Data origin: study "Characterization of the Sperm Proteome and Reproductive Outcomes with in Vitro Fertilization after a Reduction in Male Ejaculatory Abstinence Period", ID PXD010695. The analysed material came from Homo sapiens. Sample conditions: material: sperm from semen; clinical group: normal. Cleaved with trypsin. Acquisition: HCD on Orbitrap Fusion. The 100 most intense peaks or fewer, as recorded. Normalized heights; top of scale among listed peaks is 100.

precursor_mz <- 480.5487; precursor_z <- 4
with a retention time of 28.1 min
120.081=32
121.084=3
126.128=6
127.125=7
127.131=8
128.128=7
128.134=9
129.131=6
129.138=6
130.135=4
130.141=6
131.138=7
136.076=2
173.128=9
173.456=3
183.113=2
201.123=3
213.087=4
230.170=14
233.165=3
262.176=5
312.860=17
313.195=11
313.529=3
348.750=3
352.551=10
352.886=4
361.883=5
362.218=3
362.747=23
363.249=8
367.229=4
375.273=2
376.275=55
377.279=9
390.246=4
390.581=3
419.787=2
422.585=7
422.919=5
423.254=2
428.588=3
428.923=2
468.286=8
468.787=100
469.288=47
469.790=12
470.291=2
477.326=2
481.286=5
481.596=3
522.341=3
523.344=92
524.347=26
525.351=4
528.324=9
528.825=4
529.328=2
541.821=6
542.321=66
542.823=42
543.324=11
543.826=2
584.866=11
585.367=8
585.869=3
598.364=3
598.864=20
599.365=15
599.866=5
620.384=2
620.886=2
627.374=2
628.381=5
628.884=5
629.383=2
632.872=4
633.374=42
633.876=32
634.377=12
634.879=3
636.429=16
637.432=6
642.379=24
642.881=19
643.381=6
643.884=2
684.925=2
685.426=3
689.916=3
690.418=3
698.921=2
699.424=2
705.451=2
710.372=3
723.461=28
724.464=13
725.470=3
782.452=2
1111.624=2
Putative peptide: (tmt)-HK(tmt)PDFISLFK(tmt) (confidence 99%)
Modifications: a TMT 6/10/11-plex tag on the N-terminus, a TMT 6/10/11-plex tag on K2 and a TMT 6/10/11-plex tag on K10
Monoisotopic mass: 1918.1649 Da
Protein: Nuclear pore complex protein Nup205 (NUP205, Q92621)
Taxon: Homo sapiens
Identified fragments:
120.08: F immonium
121.08: F immonium isotope
126.13: reporter ion
127.13: reporter ion
127.13: reporter ion
128.13: reporter ion
128.13: reporter ion
129.13: reporter ion
129.14: reporter ion
130.14: reporter ion
130.14: reporter ion
131.14: reporter ion
173.13: internal-IS-CO
183.11: internal-IS-H2O
201.12: internal-IS
213.09: internal-PD
230.17: intact tag
262.18: y2 2+
312.86: b4 3+
313.20: b4 3+ isotope
313.53: b4 3+ 2nd isotope
361.88: b5 3+
362.22: b5 3+ isotope
362.75: b2 2+
363.25: b2 2+ isotope
367.23: b1
376.28: y1
377.28: y1 isotope
428.59: b7 3+
428.92: b7 3+ isotope
468.79: b4 2+
469.29: b4 2+ isotope
469.79: b4 2+ 2nd isotope
470.29: b4 2+ 3rd isotope
523.34: y2
524.35: y2 isotope
525.35: y2 2nd isotope
542.32: b5 2+
542.82: b5 2+ isotope
543.32: b5 2+ 2nd isotope
543.83: b5 2+ 3rd isotope
598.86: b6 2+
599.37: b6 2+ isotope
599.87: b6 2+ 2nd isotope
633.37: b7-H2O 2+
633.88: b7-H2O 2+ isotope
634.38: b7-H2O 2+ 2nd isotope
634.88: b7-H2O 2+ 3rd isotope
636.43: y3
637.43: y3 isotope
642.38: b7 2+
642.88: b7 2+ isotope
643.38: b7 2+ 2nd isotope
643.88: b7 2+ 3rd isotope
689.92: b8-H2O 2+
690.42: b8-H2O 2+ isotope
698.92: b8 2+
699.42: b8 2+ isotope
705.45: y4-H2O
723.46: y4
724.46: y4 isotope
725.47: y4 2nd isotope